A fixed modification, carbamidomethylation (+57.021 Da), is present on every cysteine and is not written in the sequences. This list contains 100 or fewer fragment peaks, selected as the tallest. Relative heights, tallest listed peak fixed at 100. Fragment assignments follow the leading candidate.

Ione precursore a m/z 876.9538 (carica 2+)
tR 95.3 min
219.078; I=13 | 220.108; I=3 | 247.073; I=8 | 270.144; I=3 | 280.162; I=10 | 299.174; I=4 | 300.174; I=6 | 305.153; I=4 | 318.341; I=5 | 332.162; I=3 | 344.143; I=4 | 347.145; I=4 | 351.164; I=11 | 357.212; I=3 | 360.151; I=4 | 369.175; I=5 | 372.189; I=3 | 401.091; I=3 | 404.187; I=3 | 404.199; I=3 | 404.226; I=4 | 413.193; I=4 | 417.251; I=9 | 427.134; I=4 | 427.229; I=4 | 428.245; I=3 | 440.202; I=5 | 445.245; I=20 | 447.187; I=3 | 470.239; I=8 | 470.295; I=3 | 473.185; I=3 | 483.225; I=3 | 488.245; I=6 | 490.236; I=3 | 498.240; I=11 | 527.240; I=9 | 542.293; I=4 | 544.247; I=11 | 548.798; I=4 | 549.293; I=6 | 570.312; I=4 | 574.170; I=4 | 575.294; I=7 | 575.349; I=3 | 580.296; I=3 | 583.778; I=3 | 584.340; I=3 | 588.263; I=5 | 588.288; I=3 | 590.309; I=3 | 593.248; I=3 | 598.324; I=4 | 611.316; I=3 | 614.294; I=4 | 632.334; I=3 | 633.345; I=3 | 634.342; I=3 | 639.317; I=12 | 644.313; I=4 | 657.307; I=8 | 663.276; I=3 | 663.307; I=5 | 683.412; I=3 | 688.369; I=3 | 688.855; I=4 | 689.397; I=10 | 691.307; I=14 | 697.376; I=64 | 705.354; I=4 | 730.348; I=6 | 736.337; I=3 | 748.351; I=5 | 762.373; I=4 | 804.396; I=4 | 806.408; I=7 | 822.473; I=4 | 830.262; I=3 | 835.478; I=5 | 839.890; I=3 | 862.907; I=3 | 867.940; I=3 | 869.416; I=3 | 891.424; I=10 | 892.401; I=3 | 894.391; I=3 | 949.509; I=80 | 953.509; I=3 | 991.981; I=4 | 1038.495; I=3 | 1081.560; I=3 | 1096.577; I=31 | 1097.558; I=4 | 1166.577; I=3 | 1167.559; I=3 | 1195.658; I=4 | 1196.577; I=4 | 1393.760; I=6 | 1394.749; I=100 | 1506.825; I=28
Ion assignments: 575.35 = y5 | 689.40 = y7 | 949.51 = y9 | 1096.58 = y10 | 548.80 = y10(2+) | 1195.66 = y11 | 598.32 = y11(2+) | 1393.76 = y13 | 697.38 = y13(2+) | 1506.83 = y14 | 247.07 = b2 | 804.40 = b7 | 688.37 = y13-18(2+) | 688.86 = y13-17(2+) | 639.32 = b6-18 | 219.08 = a2 | 332.16 = a3 | 867.94 = prec-18(2+) | 445.25 = int. PTVF | 542.29 = int. PTVFP
Sequence: DMIPTVFPYGGSIISR - 90%
Mods: none | Precursor error: +0.8 ppm | Matched intensity: 40% | Bond coverage: 7 of 15 | Protein match: Protein bem46 (bem46, P54069)

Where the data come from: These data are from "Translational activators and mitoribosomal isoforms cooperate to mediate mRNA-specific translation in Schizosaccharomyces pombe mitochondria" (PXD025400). Taxon: Schizosaccharomyces pombe 927. Anti-cMyc immunoprecipitation from mitochondria (Mg2+), short SDS-PAGE migration, Coomassie staining, in-gel trypsin digestion; nanoElute C18 Aurora column 100 min gradient, timsTOF Pro PASEF DDA, m/z 100-1700. Sample details: material: mitochondria; extract: anti-cMyc immunoprecipitate. The digest was prepared with trypsin. Acquisition instrument: timsTOF Pro.